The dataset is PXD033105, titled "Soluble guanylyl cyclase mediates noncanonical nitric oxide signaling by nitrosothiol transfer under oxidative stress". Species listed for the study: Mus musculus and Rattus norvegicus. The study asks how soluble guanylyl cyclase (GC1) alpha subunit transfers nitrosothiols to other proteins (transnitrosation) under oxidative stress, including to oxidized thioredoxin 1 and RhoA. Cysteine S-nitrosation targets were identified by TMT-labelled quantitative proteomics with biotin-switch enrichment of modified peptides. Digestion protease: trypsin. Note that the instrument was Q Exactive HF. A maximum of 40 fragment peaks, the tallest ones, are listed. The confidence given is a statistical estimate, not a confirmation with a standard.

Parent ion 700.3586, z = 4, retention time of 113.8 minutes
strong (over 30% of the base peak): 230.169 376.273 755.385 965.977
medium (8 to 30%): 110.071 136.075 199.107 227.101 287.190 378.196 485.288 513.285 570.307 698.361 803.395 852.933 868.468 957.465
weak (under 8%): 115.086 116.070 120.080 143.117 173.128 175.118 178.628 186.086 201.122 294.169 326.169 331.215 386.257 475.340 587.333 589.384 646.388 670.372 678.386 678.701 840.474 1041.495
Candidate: [+229.1629]-GPEGQGLPEVETREDEEQNVK[+229.1629] (0.99)
Modified residues: a TMT 6/10/11-plex tag on the N-terminus and a TMT 6/10/11-plex tag on K21; Theoretical neutral mass: 2797.4136 Da; Precursor mass error: -3.0 ppm; Intensity explained: 83%; Bond coverage: 12 of 20; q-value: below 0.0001; Order taken from the database: P2-E3, P8-E9, E11-E17
Annotation: 376.273 [y1], 475.340 [y2], 589.384 [y3], 803.395 [y11(2+)], 852.933 [y12(2+)], 965.977 [y14(2+)], 287.190 [b1], 513.285 [b3], 570.307 [b4], 698.361 [b5], 755.385 [b6], 868.468 [b7], 1041.495 [b17(2+)], 957.465 [y14-NH3(2+)], 485.288 [a3], 670.372 [a5], 840.474 [a7], 186.086 [internal GQ], 199.107 [internal PE-CO], 227.101 [internal PE], 326.169 [internal PEV], 230.169 [cleaved tag]